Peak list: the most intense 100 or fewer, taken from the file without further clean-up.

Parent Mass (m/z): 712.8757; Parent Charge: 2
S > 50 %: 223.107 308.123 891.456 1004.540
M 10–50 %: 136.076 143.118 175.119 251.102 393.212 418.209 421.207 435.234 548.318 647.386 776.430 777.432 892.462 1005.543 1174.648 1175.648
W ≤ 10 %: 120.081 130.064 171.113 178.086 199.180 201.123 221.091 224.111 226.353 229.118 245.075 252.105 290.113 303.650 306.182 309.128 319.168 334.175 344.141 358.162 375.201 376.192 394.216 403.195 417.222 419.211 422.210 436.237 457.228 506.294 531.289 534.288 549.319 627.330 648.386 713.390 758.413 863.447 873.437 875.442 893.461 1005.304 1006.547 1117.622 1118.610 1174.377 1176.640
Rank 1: SYGIIDEVLPYR, 99%
Mods: none
Theoretical neutral mass: 1423.7347 Da
Intensity explained: 95%
Taxon: Amycolatopsis mediterranei
Order not shown by the fragments: S1-Y2, P10-Y11
Identified fragments: 1004.540 y8+ | 308.123 b3+ | 223.107 a2+ | 891.456 y7+ | 435.234 y3+ | 1005.543 y8+ 13C | 1174.648 y10+ | 251.102 b2+ | 776.430 y6+ | 393.212 a4+ | 892.462 y7+ 13C | 548.318 y4+ | 1175.648 y10+ 13C | 647.386 y5+ | 143.118 internal GI-CO | 421.207 b4+ | 418.209 y3-NH3+ | 777.432 y6+ 13C | 175.119 y1+ | 136.076 immonium Y | 309.128 b3+ 13C | 436.237 y3+ 13C | 1006.547 y8+ 13C2 | 171.113 internal GI | 224.111 a2+ 13C | 549.319 y4+ 13C | 1117.622 y9+ | 648.386 y5+ 13C | 358.162 internal IDE | 394.216 a4+ 13C | 457.228 internal IDEV | 893.461 y7+ 13C2 | 758.413 y6-H2O+ | 229.118 internal ID | 422.210 b4+ 13C | 252.105 b2+ 13C | 201.123 internal ID-CO | 403.195 b4-H2O+ | 419.211 y3-NH3+ 13C | 873.437 y7-H2O+ | 506.294 a5+ | 531.289 y4-NH3+ | 334.175 internal YGI | 417.222 y3-H2O+ | 245.075 internal DE | 534.288 b5+ | 221.091 internal YG | 290.113 b3-H2O+

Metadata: The sample derives from Amycolatopsis mediterranei S699. Recorded for this sample: material: cells. The sample was digested using trypsin. Spectra were acquired on Q Exactive.